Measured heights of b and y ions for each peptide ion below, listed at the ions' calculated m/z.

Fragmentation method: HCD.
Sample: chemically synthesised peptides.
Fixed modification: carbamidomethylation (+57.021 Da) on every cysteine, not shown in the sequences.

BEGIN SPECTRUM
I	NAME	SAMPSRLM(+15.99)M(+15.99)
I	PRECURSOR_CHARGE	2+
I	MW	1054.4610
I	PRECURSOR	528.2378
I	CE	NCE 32
159.076|0.240 (b2)
166.053|0.140 (y1)
290.117|0.020 (b3)
313.089|0.040 (y2)
383.683|0.520 (y6^2)
426.173|0.010 (y3)
449.203|0.070 (y7^2)
582.274|0.020 (y4)
630.303|0.020 (b6)
669.306|0.160 (y5)
743.387|0.010 (b7)
766.359|1.000 (y6)
890.422|0.030 (b8)
897.399|0.070 (y7)
END SPECTRUM

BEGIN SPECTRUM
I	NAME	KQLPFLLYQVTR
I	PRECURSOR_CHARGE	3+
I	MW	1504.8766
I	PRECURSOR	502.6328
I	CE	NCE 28
175.119|0.060 (y1)
252.150|0.030 (y4^2)
276.167|0.130 (y2)
307.687|0.010 (b5^2)
333.682|0.230 (y5^2)
364.229|0.070 (b6^2)
370.245|0.110 (b3)
375.235|0.360 (y3)
390.224|0.060 (y6^2)
420.771|0.050 (b7^2)
446.766|0.010 (y7^2)
467.298|0.070 (b4)
503.294|0.760 (y4)
568.827|0.030 (y9^2)
614.366|0.530 (b5)
666.357|1.000 (y5)
727.450|0.750 (b6)
779.441|0.330 (y6)
840.534|0.360 (b7)
892.525|0.040 (y7)
1003.598|0.030 (b8)
END SPECTRUM

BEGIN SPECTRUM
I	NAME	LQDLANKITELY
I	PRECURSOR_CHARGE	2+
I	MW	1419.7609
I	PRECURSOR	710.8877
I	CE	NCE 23
182.081|0.270 (y1)
242.150|0.470 (b2)
295.165|0.540 (y2)
357.177|0.270 (b3)
424.208|0.080 (y3)
448.764|0.010 (b8^2)
470.261|0.140 (b4)
499.287|0.060 (b9^2)
525.255|0.100 (y4)
541.298|0.130 (b5)
563.809|1.000 (b10^2)
620.351|0.830 (b11^2)
654.346|0.060 (y11^2)
655.341|0.090 (b6)
766.435|0.050 (y6)
783.436|0.050 (b7)
880.477|0.120 (y7)
896.520|0.180 (b8)
951.515|0.170 (y8)
997.568|0.140 (b9)
1064.599|0.070 (y9)
1126.610|0.550 (b10)
1179.626|0.330 (y10)
1239.694|0.120 (b11)
END SPECTRUM

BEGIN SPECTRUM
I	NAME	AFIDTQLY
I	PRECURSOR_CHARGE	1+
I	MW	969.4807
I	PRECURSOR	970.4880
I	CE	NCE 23
182.081|0.080 (y1)
219.113|0.180 (b2)
332.197|0.240 (b3)
423.224|0.250 (y3)
447.224|0.320 (b4)
524.271|0.160 (y4)
548.271|0.400 (b5)
676.330|1.000 (b6)
789.414|0.770 (b7)
END SPECTRUM

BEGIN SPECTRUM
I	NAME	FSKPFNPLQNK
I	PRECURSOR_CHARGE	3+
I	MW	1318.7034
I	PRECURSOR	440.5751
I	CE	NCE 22
147.113|0.020 (y1)
235.108|0.110 (b2)
261.156|0.050 (y2)
300.179|0.900 (y5^2)
304.166|0.010 (b5^2)
357.201|0.030 (y6^2)
361.187|0.170 (b6^2)
363.203|0.020 (b3)
389.214|0.180 (y3)
409.713|0.140 (b7^2)
466.255|0.020 (b8^2)
479.261|0.100 (y8^2)
502.298|0.140 (y4)
530.285|0.020 (b9^2)
543.309|0.250 (y9^2)
586.825|0.620 (y10^2)
599.351|1.000 (y5)
607.324|0.090 (b5)
713.394|0.030 (y6)
721.367|0.200 (b6)
957.515|0.080 (y8)
END SPECTRUM

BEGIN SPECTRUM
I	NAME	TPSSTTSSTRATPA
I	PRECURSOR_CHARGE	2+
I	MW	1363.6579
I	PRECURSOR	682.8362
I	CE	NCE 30
187.108|1.000 (y2)
199.108|0.360 (b2)
286.140|0.110 (b3)
288.155|0.060 (y3)
373.172|0.140 (b4)
446.230|0.050 (y9^2)
474.219|0.090 (b5)
539.262|0.190 (b11^2)
589.786|0.370 (b12^2)
616.341|0.060 (y6)
632.312|0.520 (y13^2)
703.373|0.110 (y7)
790.405|0.350 (y8)
891.453|0.400 (y9)
992.501|0.290 (y10)
1077.517|0.090 (b11)
1079.533|0.230 (y11)
1166.565|0.320 (y12)
1178.565|0.350 (b12)
END SPECTRUM

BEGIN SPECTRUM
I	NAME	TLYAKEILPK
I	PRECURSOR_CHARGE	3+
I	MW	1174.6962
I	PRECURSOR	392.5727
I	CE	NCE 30
147.113|0.180 (y1)
215.139|0.220 (b2)
235.670|0.030 (y4^2)
244.166|1.000 (y2)
357.250|0.440 (y3)
364.239|0.150 (y6^2)
378.202|0.030 (b3)
399.758|0.170 (y7^2)
449.239|0.090 (b4)
470.334|0.230 (y4)
481.289|0.470 (y8^2)
537.832|0.100 (y9^2)
577.334|0.100 (b5)
599.376|0.220 (y5)
706.377|0.020 (b6)
727.471|0.280 (y6)
798.508|0.270 (y7)
819.461|0.020 (b7)
961.572|0.020 (y8)
END SPECTRUM

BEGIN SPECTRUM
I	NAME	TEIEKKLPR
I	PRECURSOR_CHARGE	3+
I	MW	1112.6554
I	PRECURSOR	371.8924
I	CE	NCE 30
175.119|0.189 (y1)
193.132|0.033 (y3^2)
231.098|0.344 (b2)
272.172|0.745 (y2)
321.227|0.589 (y5^2)
344.182|0.033 (b3)
385.256|0.956 (y3)
385.748|0.311 (y6^2)
442.290|0.989 (y7^2)
506.811|0.556 (y8^2)
513.351|1.000 (y4)
641.446|0.656 (y5)
770.488|0.478 (y6)
END SPECTRUM

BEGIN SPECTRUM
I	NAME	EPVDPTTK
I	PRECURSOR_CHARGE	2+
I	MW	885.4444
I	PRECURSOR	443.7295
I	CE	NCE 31
147.113|0.070 (y1)
223.634|0.030 (y4^2)
248.160|0.200 (y2)
349.208|0.100 (y3)
379.208|0.080 (y7^2)
446.261|1.000 (y4)
561.288|0.400 (y5)
660.356|0.230 (y6)
END SPECTRUM

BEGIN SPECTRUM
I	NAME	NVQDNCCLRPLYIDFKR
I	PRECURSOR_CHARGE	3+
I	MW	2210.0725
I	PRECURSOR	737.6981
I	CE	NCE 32
175.119|0.198 (y1)
214.119|0.233 (b2)
342.177|0.058 (b3)
450.282|0.256 (y3)
526.300|0.023 (y8^2)
565.309|0.047 (y4)
604.351|0.105 (y9^2)
660.893|0.035 (y10^2)
678.393|0.047 (y5)
740.908|0.093 (y11^2)
820.924|0.105 (y12^2)
841.457|0.035 (y6)
877.945|0.349 (y13^2)
935.459|0.546 (y14^2)
999.488|1.000 (y15^2)
1049.022|0.023 (y16^2)
1051.594|0.116 (y8)
END SPECTRUM

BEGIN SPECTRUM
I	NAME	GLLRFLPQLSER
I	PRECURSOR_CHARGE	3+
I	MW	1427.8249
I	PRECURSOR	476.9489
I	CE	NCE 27
171.113|0.130 (b2)
175.119|0.100 (y1)
252.642|0.040 (y4^2)
294.187|0.070 (b5^2)
304.162|0.030 (y2)
350.729|0.120 (b6^2)
365.198|0.670 (y6^2)
391.194|0.580 (y3)
399.255|0.200 (b7^2)
421.740|0.030 (y7^2)
440.298|0.160 (b4)
463.285|0.050 (b8^2)
504.278|0.840 (y4)
573.325|0.110 (y9^2)
587.366|0.300 (b5)
629.867|0.580 (y10^2)
632.336|0.300 (y5)
700.450|1.000 (b6)
729.389|0.570 (y6)
925.562|0.190 (b8)
END SPECTRUM